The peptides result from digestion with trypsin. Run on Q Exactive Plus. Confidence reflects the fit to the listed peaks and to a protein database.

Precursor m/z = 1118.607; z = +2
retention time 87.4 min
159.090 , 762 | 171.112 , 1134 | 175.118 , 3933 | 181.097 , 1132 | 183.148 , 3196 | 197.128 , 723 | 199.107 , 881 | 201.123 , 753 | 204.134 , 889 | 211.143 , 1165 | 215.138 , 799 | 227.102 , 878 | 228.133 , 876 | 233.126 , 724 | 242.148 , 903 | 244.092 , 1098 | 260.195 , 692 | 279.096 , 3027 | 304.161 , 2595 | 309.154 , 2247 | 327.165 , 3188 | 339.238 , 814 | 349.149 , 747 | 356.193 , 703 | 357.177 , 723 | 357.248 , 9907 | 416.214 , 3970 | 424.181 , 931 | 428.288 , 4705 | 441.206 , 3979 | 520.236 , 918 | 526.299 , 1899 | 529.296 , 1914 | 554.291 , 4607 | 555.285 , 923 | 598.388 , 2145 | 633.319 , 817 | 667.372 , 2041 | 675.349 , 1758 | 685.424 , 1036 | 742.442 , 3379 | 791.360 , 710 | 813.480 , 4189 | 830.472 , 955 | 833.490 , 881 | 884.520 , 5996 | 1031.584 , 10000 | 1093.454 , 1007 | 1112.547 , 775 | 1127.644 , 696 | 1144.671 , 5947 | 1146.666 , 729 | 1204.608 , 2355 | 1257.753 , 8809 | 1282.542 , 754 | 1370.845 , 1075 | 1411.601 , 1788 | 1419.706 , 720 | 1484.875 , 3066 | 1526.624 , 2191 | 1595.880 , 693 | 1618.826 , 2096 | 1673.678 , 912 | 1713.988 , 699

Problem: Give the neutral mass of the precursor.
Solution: Result 2235.199 Da; calc: (m/z − 1.00728) × 2.

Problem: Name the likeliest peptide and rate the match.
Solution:
1) YDFPTQNILLFAAGSGLAPIK (confident, 99%)

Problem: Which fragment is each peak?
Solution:
1031.58  y11
357.25  y3
1257.75  y13
884.52  y10
1144.67  y12
428.29  y4
554.29  internal PTQNI
813.48  y9
441.21  internal PTQN
742.44  y8
183.15  internal PI-CO
327.17  internal PTQ
1484.88  y15
279.10  b2
309.15  internal PTQ-H2O
598.39  y6
667.37  internal PTQNIL
211.14  internal PI
171.11  internal GL
181.10  internal PT-H2O
1370.85  y14
685.42  y7
242.15  internal GLA
199.11  internal PT
228.13  internal NI
339.24  y3-H2O
356.19  internal QNI
1713.99  y17
1127.64  y12-NH3
260.20  y2

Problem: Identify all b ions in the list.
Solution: b2.

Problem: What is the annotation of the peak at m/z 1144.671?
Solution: m/z: 1144.671 | Ion: y12 | Description: the last 12 residues (LFAAGSGLAPIK), charge 1+

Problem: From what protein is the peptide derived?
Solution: Oxidoreductase FAD/NAD(P)-binding domain-containing protein (PTTT1_LOCUS20174, A0A8J9SUX6), residues 117 to 137.

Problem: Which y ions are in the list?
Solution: y2, y3, y4, y6, y7, y8, y9, y10, y11, y12, y13, y14, y15 and y17.